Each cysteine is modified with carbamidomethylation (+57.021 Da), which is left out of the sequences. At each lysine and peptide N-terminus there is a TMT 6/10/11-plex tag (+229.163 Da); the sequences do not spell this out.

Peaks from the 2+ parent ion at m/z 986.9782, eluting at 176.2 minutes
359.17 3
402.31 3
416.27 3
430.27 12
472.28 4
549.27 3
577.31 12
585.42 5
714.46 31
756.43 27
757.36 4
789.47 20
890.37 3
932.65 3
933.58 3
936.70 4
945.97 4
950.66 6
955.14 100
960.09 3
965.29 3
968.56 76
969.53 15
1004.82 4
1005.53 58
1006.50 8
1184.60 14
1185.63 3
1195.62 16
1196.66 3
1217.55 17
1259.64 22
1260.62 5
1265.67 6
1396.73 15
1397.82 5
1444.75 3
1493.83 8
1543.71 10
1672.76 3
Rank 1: AEFPDTDPDTLGYFR
Confidence: firm, 99%
Elemental formula: C87[13C]4H130N19[15N]O29 | Intensity explained: 56% | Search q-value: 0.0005 | Source protein: Retinol dehydrogenase (Rdh8, D3Z6W3) | Protein positions: 204-218 | Species: Mus musculus
What each peak is: 402.31 a2; 430.27 b2; 549.27 a3; 577.31 b3; 756.43 y6; 757.36 y6 M+1; 789.47 b5; 890.37 b6; 968.56 y8; 969.53 y8 M+1; 1005.53 b7; 1006.50 b7 M+1; 1184.60 y10; 1185.63 y10 M+1; 1217.55 b9; 1396.73 y12; 1397.82 y12 M+1; 1543.71 y13; 1672.76 y14

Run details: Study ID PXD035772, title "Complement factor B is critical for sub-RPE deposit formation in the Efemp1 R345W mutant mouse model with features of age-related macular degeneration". Species of origin: Mus musculus. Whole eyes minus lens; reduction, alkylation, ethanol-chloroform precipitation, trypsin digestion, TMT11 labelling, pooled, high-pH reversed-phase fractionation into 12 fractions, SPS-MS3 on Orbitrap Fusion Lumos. The enzyme used for digestion was trypsin. The spectra come from Orbitrap Fusion Lumos, and fragmentation was by CID. Expect fragment mass errors of up to 0.5 m/z.